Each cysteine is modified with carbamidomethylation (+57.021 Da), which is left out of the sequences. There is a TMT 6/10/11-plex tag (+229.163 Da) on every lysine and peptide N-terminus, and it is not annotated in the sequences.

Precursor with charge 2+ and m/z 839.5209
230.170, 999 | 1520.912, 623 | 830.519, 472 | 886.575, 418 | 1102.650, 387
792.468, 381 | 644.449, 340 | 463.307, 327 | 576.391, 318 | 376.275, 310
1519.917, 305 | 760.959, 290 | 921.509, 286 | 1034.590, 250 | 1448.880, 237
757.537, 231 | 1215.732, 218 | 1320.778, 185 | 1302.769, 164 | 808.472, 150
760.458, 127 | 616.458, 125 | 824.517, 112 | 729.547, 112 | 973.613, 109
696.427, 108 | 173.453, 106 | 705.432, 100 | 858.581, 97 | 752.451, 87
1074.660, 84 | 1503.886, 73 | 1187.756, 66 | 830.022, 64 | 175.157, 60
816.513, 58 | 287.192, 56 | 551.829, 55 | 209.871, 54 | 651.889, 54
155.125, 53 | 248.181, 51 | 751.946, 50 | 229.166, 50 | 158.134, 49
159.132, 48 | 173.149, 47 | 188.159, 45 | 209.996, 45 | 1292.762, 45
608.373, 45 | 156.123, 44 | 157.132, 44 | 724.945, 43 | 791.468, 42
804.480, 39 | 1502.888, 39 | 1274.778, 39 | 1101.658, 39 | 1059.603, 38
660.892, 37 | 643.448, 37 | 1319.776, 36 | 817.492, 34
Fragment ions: 376.28 -> y1 | 463.31 -> y2 | 576.39 -> y3 | 705.43 -> y4 | 792.47 -> y5 | 921.51 -> y6 | 1034.59 -> y7 | 696.43 -> y8++ | 287.19 -> b1 | 644.45 -> b2 | 757.54 -> b3 | 886.58 -> b4 | 973.61 -> b5 | 1102.65 -> b6 | 551.83 -> b6++ | 1215.73 -> b7 | 608.37 -> b7++ | 1302.77 -> b8 | 651.89 -> b8++ | 616.46 -> a2 | 729.55 -> a3 | 858.58 -> a4 | 1074.66 -> a6 | 1274.78 -> a8 | 830.52 -> parent-H2O++ | 230.17 -> intact tag
Putative peptide: GKIESELSK (99%)
Modified residues: only the fixed ones
Calculated mass: 1677.0281 Da
Mass error: -0.5 ppm
Stretches of unproven order: none

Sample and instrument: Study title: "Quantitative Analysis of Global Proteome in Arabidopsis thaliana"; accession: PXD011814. Sampled organism(s): Arabidopsis thaliana. Recorded for this sample: material: seedling. Digestion: trypsin. The peptide ions were fragmented by HCD; the mass spectrometer was Q Exactive.